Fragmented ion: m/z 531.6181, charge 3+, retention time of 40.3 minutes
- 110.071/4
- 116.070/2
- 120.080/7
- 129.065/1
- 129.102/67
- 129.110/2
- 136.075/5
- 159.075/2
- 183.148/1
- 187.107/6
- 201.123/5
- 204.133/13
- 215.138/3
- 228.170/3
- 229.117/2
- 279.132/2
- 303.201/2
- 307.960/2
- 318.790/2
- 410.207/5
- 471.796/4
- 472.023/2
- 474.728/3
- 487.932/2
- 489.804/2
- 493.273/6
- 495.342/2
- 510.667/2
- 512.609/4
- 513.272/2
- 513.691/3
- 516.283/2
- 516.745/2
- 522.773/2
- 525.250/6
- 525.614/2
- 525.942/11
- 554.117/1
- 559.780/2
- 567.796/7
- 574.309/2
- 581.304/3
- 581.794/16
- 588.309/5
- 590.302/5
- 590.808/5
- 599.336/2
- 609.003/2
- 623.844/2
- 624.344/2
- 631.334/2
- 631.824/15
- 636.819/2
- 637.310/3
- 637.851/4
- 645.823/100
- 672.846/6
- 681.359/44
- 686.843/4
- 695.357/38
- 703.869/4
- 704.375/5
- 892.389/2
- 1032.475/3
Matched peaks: 136.08 (Imm-Y); 187.11 (y2-NH3); 201.12 (a2); 204.13 (y2); 215.14 (int(TI)); 228.17 (int(VK)); 229.12 (b2); 303.20 (y3); 410.21 (b6++); 474.73 (b7++); 493.27 (y12+++); 525.25 (b8++); 525.61 (precursor-H2O+++); 525.94 (precursor-NH3+++); 581.79 (b9++); 636.82 (b10-H2O++); 637.31 (b10-NH3++); 645.82 (b10++); 686.84 (b11-NH3++); 695.36 (b11++); 704.38 (b5); 1032.48 (b8-NH3)
First choice: DLYRRDETIQVKG - almost certain, 99%
PTMs: none | Error: +0.4 ppm | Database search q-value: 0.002 | From protein: Platelet-derived growth factor D (PDGFD, Q9GZP0) | Taxon: Homo sapiens | Residues the ladder does not order: Y3-R5, K12-G13

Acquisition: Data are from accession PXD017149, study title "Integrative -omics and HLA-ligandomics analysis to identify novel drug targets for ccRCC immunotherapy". This one is from Homo sapiens. Peptides analyzed as is, no protease digest. The instrument was LTQ Orbitrap, and the fragmentation method was HCD.